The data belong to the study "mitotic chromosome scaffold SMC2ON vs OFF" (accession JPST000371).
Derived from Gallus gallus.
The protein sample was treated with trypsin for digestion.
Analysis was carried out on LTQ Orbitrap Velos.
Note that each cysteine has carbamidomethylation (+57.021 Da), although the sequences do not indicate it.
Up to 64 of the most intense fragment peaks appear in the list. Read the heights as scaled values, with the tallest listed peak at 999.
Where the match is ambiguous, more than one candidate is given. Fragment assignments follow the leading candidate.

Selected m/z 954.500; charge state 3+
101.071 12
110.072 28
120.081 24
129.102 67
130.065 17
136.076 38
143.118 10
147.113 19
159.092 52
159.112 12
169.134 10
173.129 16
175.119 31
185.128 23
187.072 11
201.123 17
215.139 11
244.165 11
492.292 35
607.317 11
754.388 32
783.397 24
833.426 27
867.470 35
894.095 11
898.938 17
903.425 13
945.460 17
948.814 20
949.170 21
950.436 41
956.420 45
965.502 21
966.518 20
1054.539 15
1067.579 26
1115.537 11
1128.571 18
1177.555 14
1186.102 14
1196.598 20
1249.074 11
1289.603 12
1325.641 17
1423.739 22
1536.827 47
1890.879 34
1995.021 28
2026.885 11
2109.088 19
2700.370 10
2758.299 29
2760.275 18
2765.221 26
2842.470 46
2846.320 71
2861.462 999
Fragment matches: 185.128 (y1), 492.292 (y4), 607.317 (y5), 754.388 (y6), 867.470 (y7), 1067.579 (y9), 187.072 (b2), 1423.739 (b13), 1536.827 (b14), 833.426 (b15 2+), 1995.021 (b18), 1054.539 (b19 2+), 948.814 (precursor-NH3 3+), 110.072 (immonium H), 120.081 (immonium F)
Top candidate: GEVTGHK[Label:13C(6)15N(2)]R[Label:13C(6)15N(4)]PENSLLEETVLFDHAVR[Label:13C(6)15N(4)] (confidence 0.90)
PTMs: a heavy SILAC label on K7, a heavy SILAC label on R8 and a heavy SILAC label on R25; Calculated monoisotopic mass: 2860.4826 Da; Explained intensity: 17%; Bonds covered: 10 of 24; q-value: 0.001; Protein: U3 small nucleolar ribonucleoprotein protein MPP10 (MPHOSPH10, A0A8V0ZUM7); Residues: 352-376; Organism: Gallus gallus; Measured neutral mass: 2860.478 Da; Order taken from the database: G1-E2, V3-L13, T17-V18, H22-V24